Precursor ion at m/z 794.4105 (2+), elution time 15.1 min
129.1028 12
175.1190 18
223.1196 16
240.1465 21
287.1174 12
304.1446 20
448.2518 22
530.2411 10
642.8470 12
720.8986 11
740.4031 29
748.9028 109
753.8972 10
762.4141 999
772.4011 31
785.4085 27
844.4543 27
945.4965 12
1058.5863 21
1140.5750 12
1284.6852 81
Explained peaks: y1 175.1190, b2-CH4SO 240.1465, b2-NH3 287.1174, b2 304.1446, y4 448.2518, b4 530.2411, y12 2+ 642.8470, y13 2+ 720.8986, parent-CH4SO 2+ 762.4141, parent-H2O 2+ 785.4085, y8 844.4543, y9 945.4965, y10 1058.5863, b10 1140.5750, y12 1284.6852
Possible peptides:
1. M[+15.9949]RPELTPAVETTAR (secure, 99%)
Modifications: oxidation on M1 | Chemical formula: C66H114N20O23S | Cleavages seen: 7 of 13 | Protein match: Flagella accessory protein D (flaD, Q6LWN9) | Location: 191-204 | Taxon: Methanococcus maripaludis | Observed mass: 1586.806 Da | Termini: one end was not made by the enzyme

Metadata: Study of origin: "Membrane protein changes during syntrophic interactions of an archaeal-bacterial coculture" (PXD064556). The study covers Nitratidesulfovibrio vulgaris str. Hildenborough and Methanococcus maripaludis S2. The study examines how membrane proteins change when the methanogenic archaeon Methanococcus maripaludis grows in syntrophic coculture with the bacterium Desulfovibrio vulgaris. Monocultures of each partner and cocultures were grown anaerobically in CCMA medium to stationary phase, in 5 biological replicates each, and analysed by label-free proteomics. Experimental condition: treatment: monoculture; material: whole cells; medium: CCMA medium, anaerobic, 37 °C; time: stationary phase. Digestion enzyme: trypsin. The measurements used Orbitrap Exploris 480 as the mass spectrometer and HCD for fragmentation.